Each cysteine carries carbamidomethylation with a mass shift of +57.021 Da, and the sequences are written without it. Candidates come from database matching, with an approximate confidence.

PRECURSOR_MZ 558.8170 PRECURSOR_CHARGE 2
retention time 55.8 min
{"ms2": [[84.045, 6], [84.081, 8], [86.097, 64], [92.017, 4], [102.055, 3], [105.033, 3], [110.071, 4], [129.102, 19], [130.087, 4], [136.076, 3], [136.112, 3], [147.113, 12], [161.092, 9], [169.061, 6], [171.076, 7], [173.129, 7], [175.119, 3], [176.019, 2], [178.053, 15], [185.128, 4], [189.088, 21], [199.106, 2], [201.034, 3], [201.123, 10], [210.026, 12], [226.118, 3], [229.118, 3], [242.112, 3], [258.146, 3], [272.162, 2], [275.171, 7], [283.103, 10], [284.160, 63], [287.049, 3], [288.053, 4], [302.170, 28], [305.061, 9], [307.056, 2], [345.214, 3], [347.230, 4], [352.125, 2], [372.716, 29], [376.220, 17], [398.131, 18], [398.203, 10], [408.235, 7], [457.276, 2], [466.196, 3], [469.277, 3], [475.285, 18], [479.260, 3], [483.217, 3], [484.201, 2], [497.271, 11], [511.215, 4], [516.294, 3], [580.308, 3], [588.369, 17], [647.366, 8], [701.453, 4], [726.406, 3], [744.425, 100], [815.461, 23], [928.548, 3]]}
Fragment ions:
mz,ion
744.43,y8
86.10,imm. L/I
284.16,b3-H2O
372.72,y8^2
302.17,b3
815.46,y9
189.09,b2
129.10,y1-H2O
147.11,y1
497.27,PGSGVV internal
398.20,PGSGV internal
201.12,SL internal
161.09,a2
647.37,y7
84.08,imm. K-NH3
408.24,y9^2
171.08,b2-H2O
173.13,SL-CO internal
347.23,y3
130.09,y1-NH3
185.13,LA internal
726.41,y8-H2O
226.12,APG internal
242.11,PGS internal
928.55,y10
272.16,SLA internal
Candidates: {"TSLAPGSGVVTK": 0.99}
Modifications: none | Theoretical neutral mass: 1115.6186 Da | Matched intensity: 68% | Cleavages seen: 6 of 11 | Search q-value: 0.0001 | Precursor neutral mass: 1115.619 Da

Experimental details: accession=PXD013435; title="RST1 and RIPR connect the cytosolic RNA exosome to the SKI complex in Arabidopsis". The sample was taken from Arabidopsis thaliana. Conditions of this sample: strain: Col-0; material: flower buds. The peptides come from proteins digested with trypsin. Acquisition instrument: Q Exactive.